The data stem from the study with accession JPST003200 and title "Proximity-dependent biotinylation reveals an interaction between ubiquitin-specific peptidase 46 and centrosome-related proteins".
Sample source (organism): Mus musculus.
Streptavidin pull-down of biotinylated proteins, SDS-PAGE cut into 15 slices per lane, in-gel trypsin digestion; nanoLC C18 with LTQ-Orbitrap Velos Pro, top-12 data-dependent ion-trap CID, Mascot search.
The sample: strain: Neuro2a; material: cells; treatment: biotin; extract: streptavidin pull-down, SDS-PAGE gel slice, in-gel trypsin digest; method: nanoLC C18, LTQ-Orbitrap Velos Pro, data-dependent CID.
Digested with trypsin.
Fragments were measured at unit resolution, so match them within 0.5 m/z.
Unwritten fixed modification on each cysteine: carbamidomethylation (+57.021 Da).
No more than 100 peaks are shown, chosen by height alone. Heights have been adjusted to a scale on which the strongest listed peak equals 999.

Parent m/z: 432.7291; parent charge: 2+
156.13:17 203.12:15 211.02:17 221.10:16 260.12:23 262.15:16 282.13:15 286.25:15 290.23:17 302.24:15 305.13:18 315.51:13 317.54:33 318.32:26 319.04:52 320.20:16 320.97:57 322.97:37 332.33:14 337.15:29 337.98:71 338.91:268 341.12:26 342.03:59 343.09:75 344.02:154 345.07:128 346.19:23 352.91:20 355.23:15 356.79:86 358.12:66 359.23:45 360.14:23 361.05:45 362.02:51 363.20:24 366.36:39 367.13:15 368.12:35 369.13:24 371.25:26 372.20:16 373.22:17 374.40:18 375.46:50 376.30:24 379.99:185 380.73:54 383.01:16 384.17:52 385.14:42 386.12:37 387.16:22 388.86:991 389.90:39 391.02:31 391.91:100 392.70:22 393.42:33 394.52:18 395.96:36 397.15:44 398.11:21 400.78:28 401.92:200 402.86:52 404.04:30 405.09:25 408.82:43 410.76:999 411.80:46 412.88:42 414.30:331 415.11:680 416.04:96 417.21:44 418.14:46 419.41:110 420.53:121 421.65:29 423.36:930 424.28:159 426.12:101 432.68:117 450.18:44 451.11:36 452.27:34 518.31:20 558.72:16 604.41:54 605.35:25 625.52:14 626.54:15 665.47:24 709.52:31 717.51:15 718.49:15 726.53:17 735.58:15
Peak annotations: 371.25 = b3-H2O, 423.36 = parent-H2O++
Peptide candidates:
1. KMEESLK (confidence 50%)
Observed mass: 863.444 Da